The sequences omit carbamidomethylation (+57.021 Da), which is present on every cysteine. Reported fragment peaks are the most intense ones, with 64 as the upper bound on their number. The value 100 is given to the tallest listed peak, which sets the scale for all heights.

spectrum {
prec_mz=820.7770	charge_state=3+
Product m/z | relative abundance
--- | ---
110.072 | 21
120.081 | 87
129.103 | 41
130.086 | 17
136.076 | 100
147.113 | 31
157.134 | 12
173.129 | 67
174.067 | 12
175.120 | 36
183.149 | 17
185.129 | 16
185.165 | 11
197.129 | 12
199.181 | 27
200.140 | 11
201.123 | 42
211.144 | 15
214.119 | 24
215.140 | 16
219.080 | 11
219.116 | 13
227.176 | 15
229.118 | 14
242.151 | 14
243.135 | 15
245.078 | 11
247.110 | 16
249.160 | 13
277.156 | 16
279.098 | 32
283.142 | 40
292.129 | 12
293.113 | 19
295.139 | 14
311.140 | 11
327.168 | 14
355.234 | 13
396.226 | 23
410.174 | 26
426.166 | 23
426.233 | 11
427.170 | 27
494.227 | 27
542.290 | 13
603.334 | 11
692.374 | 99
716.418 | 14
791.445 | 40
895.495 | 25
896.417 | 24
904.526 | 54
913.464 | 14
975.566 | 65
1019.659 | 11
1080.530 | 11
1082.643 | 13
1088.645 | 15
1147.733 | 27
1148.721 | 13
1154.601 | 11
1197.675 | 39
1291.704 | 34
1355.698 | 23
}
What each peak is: y1 = 175.120; y6 = 692.374; y7 = 791.445; y7^2 = 396.226; y8 = 904.526; y9 = 975.566; y10 = 1088.645; b2 = 243.135; b9 = 913.464; b11^2 = 542.290; b12 = 1154.601; a2 = 215.140; int. AAA = 214.119; int. AGL = 242.151; int. LVAA = 355.234; immonium Y = 136.076
Candidates, best first:
* ELKDEGAGLVAAAM[Oxidation]IAIVPGYISR (confidence 0.90)
Molecular formula: C109H182N28O34S
Backbone bonds with an ion: 10 of 23
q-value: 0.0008

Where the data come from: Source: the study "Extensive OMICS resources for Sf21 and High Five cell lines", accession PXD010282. Species in the dataset: Spodoptera frugiperda and Trichoplusia ni. Experimental condition: strain: Sf21; material: cells; extract: tryptic peptides, high pH reversed-phase prefractionated; method: MaxQuant Andromeda peak list, HCD FTMS. Proteolysis was carried out with trypsin. Charge deconvolution was applied to those fragments whose charge was readable.